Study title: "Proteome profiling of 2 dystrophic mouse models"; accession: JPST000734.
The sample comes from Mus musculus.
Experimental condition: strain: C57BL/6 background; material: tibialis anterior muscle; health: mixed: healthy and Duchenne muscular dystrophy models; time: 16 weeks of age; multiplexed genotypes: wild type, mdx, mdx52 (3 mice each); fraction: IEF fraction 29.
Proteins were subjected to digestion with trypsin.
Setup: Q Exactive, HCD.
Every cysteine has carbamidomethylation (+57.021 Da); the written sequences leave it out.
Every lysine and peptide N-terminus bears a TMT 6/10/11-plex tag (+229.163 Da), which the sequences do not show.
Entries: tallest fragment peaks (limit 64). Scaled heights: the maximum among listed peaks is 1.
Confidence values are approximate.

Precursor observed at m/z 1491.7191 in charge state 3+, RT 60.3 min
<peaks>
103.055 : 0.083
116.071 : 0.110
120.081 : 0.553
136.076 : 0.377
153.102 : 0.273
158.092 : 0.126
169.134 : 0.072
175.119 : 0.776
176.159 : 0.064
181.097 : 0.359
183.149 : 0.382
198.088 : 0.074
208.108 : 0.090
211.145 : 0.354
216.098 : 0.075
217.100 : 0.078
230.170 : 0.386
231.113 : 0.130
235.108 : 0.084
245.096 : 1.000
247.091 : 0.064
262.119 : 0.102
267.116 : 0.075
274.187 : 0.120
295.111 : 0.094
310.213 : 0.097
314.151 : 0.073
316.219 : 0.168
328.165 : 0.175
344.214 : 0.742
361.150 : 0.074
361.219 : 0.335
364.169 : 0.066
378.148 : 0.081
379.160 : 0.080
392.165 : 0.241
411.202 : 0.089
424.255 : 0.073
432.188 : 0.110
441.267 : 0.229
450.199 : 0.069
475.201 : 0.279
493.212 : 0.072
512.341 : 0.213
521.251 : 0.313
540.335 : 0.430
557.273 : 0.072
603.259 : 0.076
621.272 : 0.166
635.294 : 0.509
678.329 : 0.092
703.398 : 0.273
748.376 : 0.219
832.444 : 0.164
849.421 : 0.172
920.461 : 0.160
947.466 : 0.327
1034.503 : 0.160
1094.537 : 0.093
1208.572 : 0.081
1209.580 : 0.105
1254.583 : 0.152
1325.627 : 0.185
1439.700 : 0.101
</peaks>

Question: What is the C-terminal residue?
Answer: R, that is, arginine.

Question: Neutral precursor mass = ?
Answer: Neutral mass: 4472.135 Da; formula: (m/z − 1.00728) × 3.

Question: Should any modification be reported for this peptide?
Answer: Yes, as follows: oxidation on M14.

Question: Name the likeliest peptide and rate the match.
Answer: NPVYEDFNFTEAPM[+15.9949]FTQPLVNTYAIAGYNATLNCSVR
Confidence in the match: near certain, 99%
Alternative assignments: none in contention

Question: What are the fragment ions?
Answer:
120.081 → F immonium
136.076 → Y immonium
158.092 → y(1)-NH3
175.119 → y(1)
183.149 → PL-CO internal
198.088 → NT-H2O internal
211.145 → PL internal
216.098 → NT internal
217.100 → PM[+15.9949]-CO internal
230.170 → intact tag
235.108 → YA internal
245.096 → PM[+15.9949] internal
262.119 → FN internal
267.116 → M[+15.9949]F-CO internal
274.187 → y(2)
295.111 → M[+15.9949]F internal
310.213 → PLV internal
316.219 → a(1)
344.214 → b(1)
361.150 → NTY-H2O internal
361.219 → y(3)
379.160 → NTY internal
392.165 → PM[+15.9949]F internal
424.255 → PLVN internal
441.267 → b(2)
450.199 → NTYA internal
493.212 → PM[+15.9949]FT internal
512.341 → a(3)
521.251 → y(4)
540.335 → b(3)
621.272 → PM[+15.9949]FTQ internal
635.294 → y(5)
703.398 → b(4)
748.376 → y(6)
832.444 → b(5)
849.421 → y(7)
920.461 → y(8)
947.466 → b(6)
1034.503 → y(9)
1094.537 → b(7)
1208.572 → b(8)
1209.580 → b(8) isotope
1254.583 → y(11)
1325.627 → y(12)